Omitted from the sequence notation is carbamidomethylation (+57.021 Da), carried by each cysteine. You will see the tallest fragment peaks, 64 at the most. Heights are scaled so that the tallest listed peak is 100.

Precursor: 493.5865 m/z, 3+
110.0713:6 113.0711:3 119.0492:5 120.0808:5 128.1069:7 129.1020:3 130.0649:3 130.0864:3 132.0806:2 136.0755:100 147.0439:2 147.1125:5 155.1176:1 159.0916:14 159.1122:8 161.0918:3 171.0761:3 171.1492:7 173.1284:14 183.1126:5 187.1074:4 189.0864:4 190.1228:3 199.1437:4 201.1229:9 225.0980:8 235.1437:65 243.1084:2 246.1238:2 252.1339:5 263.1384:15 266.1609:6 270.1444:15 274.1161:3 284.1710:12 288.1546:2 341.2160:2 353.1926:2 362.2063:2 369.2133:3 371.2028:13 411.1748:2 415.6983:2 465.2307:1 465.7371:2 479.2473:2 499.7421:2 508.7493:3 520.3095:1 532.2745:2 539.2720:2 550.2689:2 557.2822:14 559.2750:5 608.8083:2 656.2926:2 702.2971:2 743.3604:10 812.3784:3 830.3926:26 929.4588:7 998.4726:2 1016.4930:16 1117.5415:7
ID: YVVTSVSWWSHK, secure
Formula: C71H99N17O18
Calculated monoisotopic mass: 1477.7354 Da
Share of listed intensity explained: 90%
Bond coverage: 10 of 11
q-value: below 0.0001
Organism: Homo sapiens
Neutral mass: 1477.738 Da
Order not fixed by the main ion series: Y1-V2
Assignments:
110.0713: Imm-H
129.1020: y1-H2O
130.0864: y1-NH3
136.0755: Imm-Y
147.1125: y1
159.0916: Imm-W
159.1122: int. SV-CO
161.0918: int. TS-CO
171.0761: int. TS-H2O
171.1492: int. VV-CO
173.1284: int. VT-CO
183.1126: int. VT-H2O
187.1074: int. SV
189.0864: int. TS
199.1437: int. VV
201.1229: int. VT
225.0980: int. SH
235.1437: a2
246.1238: int. SW-CO
263.1384: b2
266.1609: y2-H2O
270.1444: int. VTS-H2O
274.1161: int. SW
284.1710: y2
288.1546: int. VTS
353.1926: y3-H2O
362.2063: b3
371.2028: y3
411.1748: int. WSH
415.6983: y6^2+
465.2307: y7^2+
465.7371: y7^2+ M+1
499.7421: y8-H2O^2+
508.7493: y8^2+
532.2745: b5-H2O
539.2720: y4-H2O
550.2689: y9-H2O^2+
557.2822: y4
559.2750: y9^2+
608.8083: y10^2+
743.3604: y5
812.3784: y6-H2O
830.3926: y6
929.4588: y7
998.4726: y8-H2O
1016.4930: y8
1117.5415: y9

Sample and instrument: Species: Homo sapiens. Sample conditions: strain: VCaP; material: prostate cancer cell line. Protein cleavage by trypsin. These are HCD spectra acquired on Q Exactive Plus.